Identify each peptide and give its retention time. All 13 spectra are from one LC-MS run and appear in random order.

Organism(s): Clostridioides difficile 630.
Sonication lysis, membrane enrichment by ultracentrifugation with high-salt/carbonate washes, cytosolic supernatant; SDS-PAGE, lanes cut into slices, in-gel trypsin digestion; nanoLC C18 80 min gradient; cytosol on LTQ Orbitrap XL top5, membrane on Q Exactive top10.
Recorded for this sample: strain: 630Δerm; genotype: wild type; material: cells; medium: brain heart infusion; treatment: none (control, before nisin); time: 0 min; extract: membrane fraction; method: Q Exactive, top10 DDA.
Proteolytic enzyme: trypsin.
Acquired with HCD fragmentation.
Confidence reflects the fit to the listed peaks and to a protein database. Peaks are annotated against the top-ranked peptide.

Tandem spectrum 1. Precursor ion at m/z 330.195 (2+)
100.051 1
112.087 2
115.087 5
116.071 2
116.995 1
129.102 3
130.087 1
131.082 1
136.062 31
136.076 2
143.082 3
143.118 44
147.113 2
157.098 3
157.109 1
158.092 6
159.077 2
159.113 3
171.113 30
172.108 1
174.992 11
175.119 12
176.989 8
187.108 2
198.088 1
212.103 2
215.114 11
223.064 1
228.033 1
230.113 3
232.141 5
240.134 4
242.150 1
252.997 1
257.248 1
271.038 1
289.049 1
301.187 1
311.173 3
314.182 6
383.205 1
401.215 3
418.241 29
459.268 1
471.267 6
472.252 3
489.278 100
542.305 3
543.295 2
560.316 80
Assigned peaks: 175.119 [y1+]; 232.141 [y2+]; 418.241 [y4+]; 489.278 [y5+]; 560.316 [y6+]; 171.113 [b2+]; 242.150 [b3+]; 157.109 [y1-H2O+]; 158.092 [y1-NH3+]; 215.114 [y2-NH3+]; 314.182 [y3-NH3+]; 401.215 [y4-NH3+]; 471.267 [y5-H2O+]; 472.252 [y5-NH3+]; 542.305 [y6-H2O+]; 311.173 [b4-H2O+]; 143.118 [a2+]; 115.087 [AA-CO internal]; 129.102 [VG-CO internal]; 131.082 [AS-CO internal]; 143.082 [AA internal]; 157.098 [VG internal]; 159.077 [AS internal]; 159.113 [SV-CO internal]; 187.108 [SV internal]; 212.103 [AAS-H2O internal]; 230.113 [AAS internal]; 112.087 [R-NH3 immonium]
Proposed sequence: VAASVGR [98%]
Elution time: 5.7 minutes

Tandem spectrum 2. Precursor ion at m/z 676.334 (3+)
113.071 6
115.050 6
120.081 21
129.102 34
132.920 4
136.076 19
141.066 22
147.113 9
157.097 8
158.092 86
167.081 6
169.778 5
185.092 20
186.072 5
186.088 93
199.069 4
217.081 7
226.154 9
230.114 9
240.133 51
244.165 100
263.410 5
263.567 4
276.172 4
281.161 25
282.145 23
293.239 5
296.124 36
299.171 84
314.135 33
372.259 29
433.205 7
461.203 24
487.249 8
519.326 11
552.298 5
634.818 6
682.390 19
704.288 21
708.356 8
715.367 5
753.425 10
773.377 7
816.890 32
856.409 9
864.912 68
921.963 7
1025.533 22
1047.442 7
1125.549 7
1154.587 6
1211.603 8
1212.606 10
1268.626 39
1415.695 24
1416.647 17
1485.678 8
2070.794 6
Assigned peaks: 147.113 [y1+]; 244.165 [y2+]; 372.259 [y3+]; 519.326 [y4+]; 682.390 [y5+]; 753.425 [y6+]; 1025.533 [y9+]; 1154.587 [y10+]; 1211.603 [y11+]; 1268.626 [y12+]; 634.818 [y12++]; 1415.695 [y13+]; 708.356 [y13++]; 864.912 [y16++]; 186.088 [b2+]; 299.171 [b3+]; 129.102 [y1-H2O+]; 226.154 [y2-H2O+]; 856.409 [y16-NH3++]; 281.161 [b3-H2O+]; 282.145 [b3-NH3+]; 158.092 [a2+]; 115.050 [GG internal]; 157.097 [PS-CO internal]; 167.081 [PS-H2O internal]; 185.092 [PS internal]; 199.069 [SE-H2O internal]; 217.081 [SE internal]; 276.172 [FK internal]; 296.124 [PSE-H2O internal]; 314.135 [PSE internal]; 461.203 [PSEF internal]; 120.081 [F immonium]; 136.076 [Y immonium]; 1212.606 [y11+ iso1]
Proposed sequence: NALPSEFGGEGSQAYFKPK [99%]
Elution time: 39.5 minutes

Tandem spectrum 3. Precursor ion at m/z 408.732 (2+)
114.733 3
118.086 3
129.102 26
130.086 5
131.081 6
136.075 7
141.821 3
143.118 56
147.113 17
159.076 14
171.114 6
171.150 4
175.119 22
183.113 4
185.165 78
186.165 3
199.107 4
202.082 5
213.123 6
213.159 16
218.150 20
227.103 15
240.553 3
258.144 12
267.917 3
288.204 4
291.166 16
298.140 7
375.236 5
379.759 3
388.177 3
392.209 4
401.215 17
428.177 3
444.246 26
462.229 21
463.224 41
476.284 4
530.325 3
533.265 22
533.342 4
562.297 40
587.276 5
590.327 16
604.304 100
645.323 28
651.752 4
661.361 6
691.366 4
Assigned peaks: 147.113 [y1+]; 291.166 [y3+]; 462.229 [y5+]; 533.265 [y6+]; 604.304 [y7+]; 213.159 [b2+]; 129.102 [y1-H2O+]; 130.086 [y1-NH3+]; 587.276 [y7-NH3+]; 185.165 [a2+]
Proposed sequence: VIAAGNSGK [98%]
Elution time: 5.3 minutes

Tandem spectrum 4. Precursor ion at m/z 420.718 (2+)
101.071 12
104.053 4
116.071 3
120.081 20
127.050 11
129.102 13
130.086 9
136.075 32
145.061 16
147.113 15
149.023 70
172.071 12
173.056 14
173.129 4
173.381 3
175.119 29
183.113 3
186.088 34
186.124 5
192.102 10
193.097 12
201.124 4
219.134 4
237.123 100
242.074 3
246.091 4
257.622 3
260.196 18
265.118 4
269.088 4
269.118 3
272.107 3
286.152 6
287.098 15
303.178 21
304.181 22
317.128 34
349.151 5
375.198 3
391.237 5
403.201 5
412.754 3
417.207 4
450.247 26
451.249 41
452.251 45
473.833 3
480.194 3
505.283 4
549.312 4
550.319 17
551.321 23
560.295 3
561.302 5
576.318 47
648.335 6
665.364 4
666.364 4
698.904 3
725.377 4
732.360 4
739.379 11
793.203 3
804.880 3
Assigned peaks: 147.113 [y1+]; 260.196 [y2+]; 391.237 [y3+]; 505.283 [y4+]; 576.318 [y5+]; 739.379 [y6+]; 265.118 [b2+]; 129.102 [y1-H2O+]; 130.086 [y1-NH3+]; 237.123 [a2+]; 317.128 [ANM internal]; 349.151 [YAN internal]; 480.194 [YANM internal]; 104.053 [M immonium]; 136.075 [Y immonium]
Proposed sequence: TYANMIK [99%]
Elution time: 15.3 minutes

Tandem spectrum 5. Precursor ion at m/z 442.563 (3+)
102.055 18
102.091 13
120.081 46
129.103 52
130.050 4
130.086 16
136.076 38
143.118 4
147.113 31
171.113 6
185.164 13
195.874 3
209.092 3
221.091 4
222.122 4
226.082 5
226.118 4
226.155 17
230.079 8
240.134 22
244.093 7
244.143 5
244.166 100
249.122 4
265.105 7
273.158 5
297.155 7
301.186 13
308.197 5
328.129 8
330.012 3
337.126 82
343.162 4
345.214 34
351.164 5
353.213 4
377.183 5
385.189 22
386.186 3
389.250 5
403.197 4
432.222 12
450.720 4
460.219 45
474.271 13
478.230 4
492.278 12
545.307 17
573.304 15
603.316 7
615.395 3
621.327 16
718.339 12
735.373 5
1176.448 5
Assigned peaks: 147.113 [y1+]; 244.166 [y2+]; 345.214 [y3+]; 621.327 [y5+]; 735.373 [y6+]; 478.230 [b4+]; 129.103 [y1-H2O+]; 130.086 [y1-NH3+]; 226.155 [y2-H2O+]; 474.271 [y4-H2O+]; 603.316 [y5-H2O+]; 718.339 [y6-NH3+]; 240.134 [b2-H2O+]; 403.197 [b3-H2O+]; 460.219 [b4-H2O+]; 573.304 [b5-H2O+]; 102.055 [a1+]; 143.118 [GL-CO internal]; 171.113 [GL internal]; 221.091 [YG internal]; 226.082 [NE-H2O internal]; 244.093 [NE internal]; 249.122 [FT internal]; 120.081 [F immonium]; 136.076 [Y immonium]
Proposed sequence: EKYGLNEFTPK [99%]
Elution time: 29.7 minutes

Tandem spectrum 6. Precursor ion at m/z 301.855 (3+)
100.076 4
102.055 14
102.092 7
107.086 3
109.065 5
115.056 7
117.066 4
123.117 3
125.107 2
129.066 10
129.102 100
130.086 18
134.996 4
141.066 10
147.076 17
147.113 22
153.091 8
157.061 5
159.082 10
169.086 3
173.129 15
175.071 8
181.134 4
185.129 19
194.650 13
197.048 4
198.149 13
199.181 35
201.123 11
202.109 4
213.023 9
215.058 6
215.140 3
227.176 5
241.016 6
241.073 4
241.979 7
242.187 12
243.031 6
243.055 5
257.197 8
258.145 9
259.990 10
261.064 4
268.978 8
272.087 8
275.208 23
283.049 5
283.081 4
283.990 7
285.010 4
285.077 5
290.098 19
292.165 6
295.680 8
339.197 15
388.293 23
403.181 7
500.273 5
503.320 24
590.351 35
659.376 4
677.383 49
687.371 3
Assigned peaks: 147.113 [y1+]; 275.208 [y2+]; 388.293 [y3+]; 194.650 [y3++]; 503.320 [y4+]; 590.351 [y5+]; 295.680 [y5++]; 677.383 [y6+]; 339.197 [y6++]; 227.176 [b2+]; 129.102 [y1-H2O+]; 130.086 [y1-NH3+]; 257.197 [y2-H2O+]; 659.376 [y6-H2O+]; 199.181 [a2+]; 272.087 [SSD-H2O internal]; 290.098 [SSD internal]; 403.181 [LSSD internal]
Proposed sequence: LLSSDLKK [99%]
Elution time: 10.0 minutes

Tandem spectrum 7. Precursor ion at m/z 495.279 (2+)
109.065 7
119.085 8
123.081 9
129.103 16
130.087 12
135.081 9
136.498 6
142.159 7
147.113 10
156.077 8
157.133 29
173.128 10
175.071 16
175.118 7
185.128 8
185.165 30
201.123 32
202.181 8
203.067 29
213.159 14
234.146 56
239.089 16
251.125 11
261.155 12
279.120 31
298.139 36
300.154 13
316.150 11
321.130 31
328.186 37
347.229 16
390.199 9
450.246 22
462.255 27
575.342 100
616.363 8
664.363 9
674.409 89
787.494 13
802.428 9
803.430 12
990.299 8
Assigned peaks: 147.113 [y1+]; 234.146 [y2+]; 347.229 [y3+]; 462.255 [y4+]; 575.342 [y5+]; 674.409 [y6+]; 787.494 [y7+]; 203.067 [b2+]; 316.150 [b3+]; 129.103 [y1-H2O+]; 130.087 [y1-NH3+]; 298.139 [b3-H2O+]; 175.071 [a2+]; 173.128 [SL-CO internal]; 185.165 [LV-CO internal]; 201.123 [SL internal]; 213.159 [LV internal]; 328.186 [VID internal]
Proposed sequence: DSLVIDISK [99%]
Elution time: 39.3 minutes

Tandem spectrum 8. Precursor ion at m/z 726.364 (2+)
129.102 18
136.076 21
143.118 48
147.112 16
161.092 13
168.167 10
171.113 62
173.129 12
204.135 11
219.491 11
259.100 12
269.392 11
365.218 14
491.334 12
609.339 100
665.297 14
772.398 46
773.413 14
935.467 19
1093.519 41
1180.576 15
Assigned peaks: 147.112 [y1+]; 365.218 [y3+]; 609.339 [y5+]; 772.398 [y6+]; 935.467 [y7+]; 1093.519 [y9+]; 1180.576 [y10+]; 171.113 [b2+]; 129.102 [y1-H2O+]; 143.118 [a2+]; 136.076 [Y immonium]
Proposed sequence: VATSGTYYPFAFK [99%]
Elution time: 48.7 minutes

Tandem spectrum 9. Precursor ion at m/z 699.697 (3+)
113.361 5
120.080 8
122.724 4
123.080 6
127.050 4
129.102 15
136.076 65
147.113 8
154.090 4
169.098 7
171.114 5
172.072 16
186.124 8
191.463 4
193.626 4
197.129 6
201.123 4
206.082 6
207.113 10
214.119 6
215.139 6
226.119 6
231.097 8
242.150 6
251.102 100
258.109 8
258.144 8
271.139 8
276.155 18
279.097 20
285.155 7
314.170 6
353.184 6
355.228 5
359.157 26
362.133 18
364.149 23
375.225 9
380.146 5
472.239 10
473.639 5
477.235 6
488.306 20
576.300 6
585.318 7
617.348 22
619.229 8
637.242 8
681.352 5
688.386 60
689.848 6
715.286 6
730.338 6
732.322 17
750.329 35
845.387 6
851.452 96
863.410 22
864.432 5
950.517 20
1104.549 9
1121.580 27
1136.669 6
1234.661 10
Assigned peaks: 147.113 [y1+]; 276.155 [y2+]; 375.225 [y3+]; 488.306 [y4+]; 617.348 [y5+]; 688.386 [y6+]; 851.452 [y7+]; 950.517 [y8+]; 1121.580 [y10+]; 1234.661 [y11+]; 279.097 [b2+]; 380.146 [b3+]; 637.242 [b5+]; 750.329 [b6+]; 863.410 [b7+]; 129.102 [y1-H2O+]; 258.144 [y2-H2O+]; 1104.549 [y10-NH3+]; 362.133 [b3-H2O+]; 619.229 [b5-H2O+]; 732.322 [b6-H2O+]; 251.102 [a2+]; 171.114 [LG internal]; 172.072 [GN internal]; 186.124 [NV-CO internal]; 214.119 [NV internal]; 231.097 [TE internal]; 242.150 [QL internal]; 258.109 [EQ internal]; 271.139 [GNV internal]; 285.155 [LGN internal]; 314.170 [AEL internal]; 359.157 [TEQ internal]; 364.149 [YAE internal]; 472.239 [TEQL internal]; 477.235 [YAEL internal]; 136.076 [Y immonium]
Proposed sequence: DYTEQLILGNVYAELVEK [99%]
Elution time: 76.0 minutes

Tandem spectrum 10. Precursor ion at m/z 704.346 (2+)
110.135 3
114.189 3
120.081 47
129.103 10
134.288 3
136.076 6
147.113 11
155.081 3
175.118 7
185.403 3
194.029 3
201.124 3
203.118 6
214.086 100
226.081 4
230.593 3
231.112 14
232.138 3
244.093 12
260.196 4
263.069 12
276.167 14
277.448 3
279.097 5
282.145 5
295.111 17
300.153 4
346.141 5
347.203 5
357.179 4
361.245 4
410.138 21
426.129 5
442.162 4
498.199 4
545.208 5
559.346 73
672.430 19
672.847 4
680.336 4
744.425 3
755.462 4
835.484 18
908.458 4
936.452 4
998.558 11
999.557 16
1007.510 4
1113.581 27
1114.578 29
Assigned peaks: 147.113 [y1+]; 260.196 [y2+]; 361.245 [y3+]; 559.346 [y5+]; 672.430 [y6+]; 835.484 [y7+]; 998.558 [y8+]; 1113.581 [y9+]; 295.111 [b2+]; 410.138 [b3+]; 129.103 [y1-H2O+]; 231.112 [b2-CH4SO+]; 346.141 [b3-CH4SO+]; 263.069 [M(ox)D internal]; 279.097 [DY internal]; 282.145 [PTT-H2O internal]; 300.153 [PTT internal]; 426.129 [M(ox)DY internal]; 442.162 [DYY internal]; 120.081 [F immonium]; 136.076 [Y immonium]; 1114.578 [y9+ iso1]
Proposed sequence: FM(ox)DYYLPTTLK [99%]
Elution time: 47.5 minutes

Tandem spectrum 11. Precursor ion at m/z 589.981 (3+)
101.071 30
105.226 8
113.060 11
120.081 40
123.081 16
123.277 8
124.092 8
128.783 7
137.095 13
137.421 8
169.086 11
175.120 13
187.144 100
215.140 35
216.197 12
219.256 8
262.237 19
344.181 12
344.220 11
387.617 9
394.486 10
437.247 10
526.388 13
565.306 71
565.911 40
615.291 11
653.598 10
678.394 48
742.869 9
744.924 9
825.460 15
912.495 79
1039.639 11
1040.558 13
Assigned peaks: 175.120 [y1+]; 437.247 [y3+]; 565.306 [y4+]; 678.394 [y5+]; 825.460 [y6+]; 912.495 [y7+]; 1040.558 [y8+]; 215.140 [b2+]; 344.181 [b3+]; 615.291 [b6+]; 187.144 [a2+]; 101.071 [Q immonium]; 120.081 [F immonium]
Proposed sequence: TIEVGDIQSFIQYVR [99%]
Elution time: 72.9 minutes

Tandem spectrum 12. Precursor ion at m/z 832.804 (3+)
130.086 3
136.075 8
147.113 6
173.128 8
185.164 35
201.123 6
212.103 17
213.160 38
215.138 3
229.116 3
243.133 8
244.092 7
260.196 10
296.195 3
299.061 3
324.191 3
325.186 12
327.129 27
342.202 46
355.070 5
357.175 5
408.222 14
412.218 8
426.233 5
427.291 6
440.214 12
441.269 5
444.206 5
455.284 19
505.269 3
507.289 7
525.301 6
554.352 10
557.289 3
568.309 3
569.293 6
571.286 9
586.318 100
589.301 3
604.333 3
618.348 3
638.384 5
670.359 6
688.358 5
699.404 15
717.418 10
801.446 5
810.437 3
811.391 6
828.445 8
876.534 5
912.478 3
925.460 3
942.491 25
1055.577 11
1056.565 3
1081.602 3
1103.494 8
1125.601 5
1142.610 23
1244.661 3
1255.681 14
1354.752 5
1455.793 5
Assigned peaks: 147.113 [y1+]; 260.196 [y2+]; 586.318 [y5+]; 699.404 [y6+]; 828.445 [y7+]; 942.491 [y8+]; 1055.577 [y9+]; 1142.610 [y10+]; 1255.681 [y11+]; 1354.752 [y12+]; 1455.793 [y13+]; 213.160 [b2+]; 342.202 [b3+]; 455.284 [b4+]; 554.352 [b5+]; 717.418 [b6+]; 130.086 [y1-NH3+]; 568.309 [y5-H2O+]; 569.293 [y5-NH3+]; 810.437 [y7-H2O+]; 925.460 [y8-NH3+]; 324.191 [b3-H2O+]; 1125.601 [b10-NH3+]; 185.164 [a2+]; 427.291 [a4+]; 173.128 [TV-CO internal]; 201.123 [TV internal]; 212.103 [PN internal]; 215.138 [LT internal]; 229.116 [VE internal]; 243.133 [EI internal]; 244.092 [NE internal]; 325.186 [PNL internal]; 327.129 [PND internal]; 357.175 [LNE internal]; 426.233 [PNLT internal]; 440.214 [IPND internal]; 441.269 [VEIV internal]; 444.206 [SLNE internal]; 505.269 [EIVY internal]; 525.301 [PNLTV internal]; 638.384 [PNLTVL internal]; 136.075 [Y immonium]
Proposed sequence: LVEIVYPNLTVLSLNEIPNDIK [99%]
Elution time: 75.6 minutes

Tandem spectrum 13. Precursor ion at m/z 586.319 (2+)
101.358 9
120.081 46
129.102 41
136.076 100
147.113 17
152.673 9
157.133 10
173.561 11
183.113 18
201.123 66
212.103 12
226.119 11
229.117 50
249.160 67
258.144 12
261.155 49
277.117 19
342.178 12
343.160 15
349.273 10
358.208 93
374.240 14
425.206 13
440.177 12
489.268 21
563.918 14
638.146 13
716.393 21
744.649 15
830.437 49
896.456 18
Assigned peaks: 147.113 [y1+]; 261.155 [y2+]; 374.240 [y3+]; 489.268 [y4+]; 716.393 [y6+]; 830.437 [y7+]; 229.117 [b2+]; 129.102 [y1-H2O+]; 201.123 [a2+]; 342.178 [LNN internal]; 343.160 [DLN internal]
Proposed sequence: LDLNNLDINK [99%]
Elution time: 42.1 minutes